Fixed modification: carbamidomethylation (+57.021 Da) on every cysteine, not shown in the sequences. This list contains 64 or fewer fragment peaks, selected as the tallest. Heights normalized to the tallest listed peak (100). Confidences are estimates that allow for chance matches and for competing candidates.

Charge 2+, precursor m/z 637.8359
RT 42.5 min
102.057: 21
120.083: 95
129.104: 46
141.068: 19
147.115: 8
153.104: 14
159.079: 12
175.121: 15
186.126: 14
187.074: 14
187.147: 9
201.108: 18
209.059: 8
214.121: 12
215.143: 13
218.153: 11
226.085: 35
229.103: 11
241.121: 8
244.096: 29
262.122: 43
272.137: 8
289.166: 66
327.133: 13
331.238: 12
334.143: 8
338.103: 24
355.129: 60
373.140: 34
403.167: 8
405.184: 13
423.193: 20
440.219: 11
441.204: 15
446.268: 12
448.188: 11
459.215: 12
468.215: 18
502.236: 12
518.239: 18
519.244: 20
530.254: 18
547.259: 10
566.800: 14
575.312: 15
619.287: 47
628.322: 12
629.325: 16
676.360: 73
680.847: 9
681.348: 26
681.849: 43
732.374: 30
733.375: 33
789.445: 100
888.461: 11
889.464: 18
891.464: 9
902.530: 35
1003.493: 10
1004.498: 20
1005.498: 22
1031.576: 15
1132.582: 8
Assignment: ENEIITEDLAK [secure, 99%]
Modifications: none | Chemical formula: C54H91N13O22 | Calculated mass: 1273.6402 Da | Error: +13.4 ppm | Bonds covered: 9 of 10 | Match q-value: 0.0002 | Organism: Carnobacterium divergens | Residues whose order the peaks leave open: E1-N2
Fragment assignments:
- a1, 102.057
- y1-H2O, 129.104
- y1, 147.115
- y2, 218.153
- b2-H2O, 226.085
- b2, 244.096
- y3, 331.238
- b3-H2O, 355.129
- b3, 373.140
- y4, 446.268
- internal-ITED, 459.215
- b4-H2O, 468.215
- y5, 575.312
- precursor-NH3²⁺, 629.325
- y6, 676.360
- y7, 789.445
- y8, 902.530
- y9, 1031.576

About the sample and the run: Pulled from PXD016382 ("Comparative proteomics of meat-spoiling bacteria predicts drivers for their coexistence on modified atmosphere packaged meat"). Conditions of this sample: material: bacterial cells; medium: meat simulation medium; time: exponential growth phase. Proteins were subjected to digestion with trypsin. Acquisition details: instrument Q Exactive HF-X, fragmentation HCD.